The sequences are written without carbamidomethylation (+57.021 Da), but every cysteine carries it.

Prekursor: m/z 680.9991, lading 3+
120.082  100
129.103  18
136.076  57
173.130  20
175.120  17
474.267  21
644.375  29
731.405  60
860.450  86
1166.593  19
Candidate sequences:
1. GCFNELISLM[+15.9949]ESGLGLER [0.90]
Modified residues: oxidation on M10; Share of listed intensity explained: 73%; Observed mass: 2039.975 Da; Order not fixed by the main ion series: G1-M10, G13-L14, G15-E17
Annotated peaks:
120.082 → F immonium
175.120 → y1
474.267 → y4
644.375 → y6
731.405 → y7
860.450 → y8

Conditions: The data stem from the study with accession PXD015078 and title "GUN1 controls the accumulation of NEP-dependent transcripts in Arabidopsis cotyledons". The biological material was derived from Arabidopsis thaliana. Experimental condition: strain: Col-0; genotype: wild type; material: seedlings (cotyledons); treatment: lincomycin; time: 6 days after sowing; extract: soluble protein fraction. Proteins were subjected to digestion with trypsin. The mass spectrometer was Q Exactive.